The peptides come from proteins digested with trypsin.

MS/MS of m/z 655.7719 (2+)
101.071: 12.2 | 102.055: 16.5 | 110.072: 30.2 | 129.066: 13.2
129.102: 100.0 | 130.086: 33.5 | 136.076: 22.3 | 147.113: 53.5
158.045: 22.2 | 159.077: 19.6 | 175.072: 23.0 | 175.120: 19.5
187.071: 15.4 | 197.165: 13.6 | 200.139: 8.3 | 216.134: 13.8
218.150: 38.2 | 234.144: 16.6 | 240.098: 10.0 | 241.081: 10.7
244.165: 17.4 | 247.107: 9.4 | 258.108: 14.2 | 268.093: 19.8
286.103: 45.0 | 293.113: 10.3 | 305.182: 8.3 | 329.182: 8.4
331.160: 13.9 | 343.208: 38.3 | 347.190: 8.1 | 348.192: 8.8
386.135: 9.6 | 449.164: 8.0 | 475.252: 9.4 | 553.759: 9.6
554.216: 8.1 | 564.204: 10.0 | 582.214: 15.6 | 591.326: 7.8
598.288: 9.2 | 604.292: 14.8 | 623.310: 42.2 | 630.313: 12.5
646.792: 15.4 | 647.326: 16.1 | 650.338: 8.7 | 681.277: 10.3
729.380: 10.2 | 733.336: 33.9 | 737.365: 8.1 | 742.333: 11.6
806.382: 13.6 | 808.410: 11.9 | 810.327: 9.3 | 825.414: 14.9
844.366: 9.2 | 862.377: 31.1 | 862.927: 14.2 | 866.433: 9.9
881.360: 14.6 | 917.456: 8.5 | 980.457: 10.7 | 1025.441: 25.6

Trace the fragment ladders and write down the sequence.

Precursor at m/z 655.7719 and 2+, hence neutral mass 1309.529 Da.

y ladder (C-terminus first), start = water + proton (19.018):
y1 147.113: +128.095 = K
y2 218.150: +71.037 = A
y3 347.190: +129.040 = E
y4 475.252: +128.062 = Q
y5 604.292: +129.040 = E
y6 733.336: +129.044 = E
y7 862.377: +129.041 = E
y8 1025.441: +163.064 = Y
End of the y ladder to MH+: 285.10 = an unassigned stretch

b ladder as read from the N-terminus, with a proton (1.007) as the base:
b1 158.045: +157.038 = E with the terminal +27.99
b2 286.103: +128.058 = Q
b3 449.164: +163.061 = Y

Assigned peptide [Formyl]-EQYEEEQEAK, theoretical mass 1309.531 Da.

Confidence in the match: good, 90%
Assigned peaks: 101.071 -> Imm-Q; 102.055 -> Imm-E; 129.102 -> y1-18; 130.086 -> y1-17; 136.076 -> Imm-Y; 147.113 -> y1; 158.045 -> b1; 200.139 -> y2-18; 218.150 -> y2; 258.108 -> a2; 268.093 -> b2-18; 286.103 -> b2; 329.182 -> y3-18; 347.190 -> y3; 449.164 -> b3; 475.252 -> y4; 604.292 -> y5; 733.336 -> y6; 844.366 -> y7-18; 862.377 -> y7; 1025.441 -> y8